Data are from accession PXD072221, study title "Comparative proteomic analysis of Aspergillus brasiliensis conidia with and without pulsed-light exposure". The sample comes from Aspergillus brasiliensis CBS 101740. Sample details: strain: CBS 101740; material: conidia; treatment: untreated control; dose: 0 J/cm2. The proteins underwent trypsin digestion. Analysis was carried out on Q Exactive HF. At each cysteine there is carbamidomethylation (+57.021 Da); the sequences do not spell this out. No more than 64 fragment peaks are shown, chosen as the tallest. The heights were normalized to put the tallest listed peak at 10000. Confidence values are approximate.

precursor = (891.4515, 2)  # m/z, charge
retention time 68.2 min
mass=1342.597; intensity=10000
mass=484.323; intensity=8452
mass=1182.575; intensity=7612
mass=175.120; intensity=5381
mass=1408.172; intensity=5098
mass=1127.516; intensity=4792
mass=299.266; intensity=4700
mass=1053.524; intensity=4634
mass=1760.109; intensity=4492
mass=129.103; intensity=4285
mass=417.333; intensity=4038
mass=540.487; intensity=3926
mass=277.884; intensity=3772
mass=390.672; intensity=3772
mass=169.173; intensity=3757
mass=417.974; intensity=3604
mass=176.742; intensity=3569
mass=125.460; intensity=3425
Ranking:
- IGVGICEENYYPLVR 0.90
Elemental formula: C80H124N20O24S | Share of listed intensity explained: 40% | Backbone bonds with an ion: 5 of 14 | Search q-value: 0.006 | Taxon: Aspergillus brasiliensis | Measured neutral mass: 1780.888 Da | Order taken from the database: I1-I5, E8-Y11, P12-V14
Matched peaks: y10 1342.597, y4 484.323, y9 1182.575, y1 175.120, y8 1053.524